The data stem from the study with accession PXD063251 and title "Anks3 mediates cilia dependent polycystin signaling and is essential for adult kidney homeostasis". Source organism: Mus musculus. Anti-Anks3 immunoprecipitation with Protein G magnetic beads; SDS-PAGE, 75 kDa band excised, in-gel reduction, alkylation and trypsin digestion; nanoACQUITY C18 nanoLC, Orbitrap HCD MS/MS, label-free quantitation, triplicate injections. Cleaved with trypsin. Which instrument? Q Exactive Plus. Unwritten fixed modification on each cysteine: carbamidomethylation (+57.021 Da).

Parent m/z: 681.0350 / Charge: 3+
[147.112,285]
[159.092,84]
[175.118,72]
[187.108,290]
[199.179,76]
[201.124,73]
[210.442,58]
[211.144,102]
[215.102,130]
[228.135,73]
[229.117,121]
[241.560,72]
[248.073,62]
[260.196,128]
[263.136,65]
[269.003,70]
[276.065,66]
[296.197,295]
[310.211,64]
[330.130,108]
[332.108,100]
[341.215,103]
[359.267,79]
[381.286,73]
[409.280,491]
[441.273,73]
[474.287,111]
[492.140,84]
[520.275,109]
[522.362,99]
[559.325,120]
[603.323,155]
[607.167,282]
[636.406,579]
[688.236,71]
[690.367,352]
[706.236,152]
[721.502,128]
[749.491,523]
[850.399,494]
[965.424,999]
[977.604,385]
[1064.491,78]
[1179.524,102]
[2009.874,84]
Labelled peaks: [(147.11, "y1 +K"), (260.20, "y2 +I"), (359.27, "y3 +V"), (474.29, "y4 +D"), (690.37, "y6 +SE"), (850.40, "y7 +C"), (965.42, "y8 +D"), (1064.49, "y9 +V"), (1179.52, "y10 +D"), (211.14, "b2 +LP"), (310.21, "b3 +V"), (409.28, "b4 +V"), (522.36, "b5 +I"), (636.41, "b7 +GG"), (749.49, "b8 +L"), (977.60, "b10 +LD"), (381.29, "a4"), (187.11, "int. DV-28"), (201.12, "int. LD-28"), (215.10, "int. DV"), (228.14, "int. IGG"), (229.12, "int. LD"), (276.07, "int. DC"), (296.20, "int. PVV"), (330.13, "int. DVD"), (332.11, "int. SED"), (441.27, "int. LLDV"), (492.14, "int. DCSE")]
Likeliest peptide: LPVVIGGLLDVDCSEDVIK
ID confidence: 0.99
Competing matches: none close
Mods: only the fixed ones
Precursor mass error: +0.9 ppm
Bonds covered: 15 of 18
Observed mass: 2040.083 Da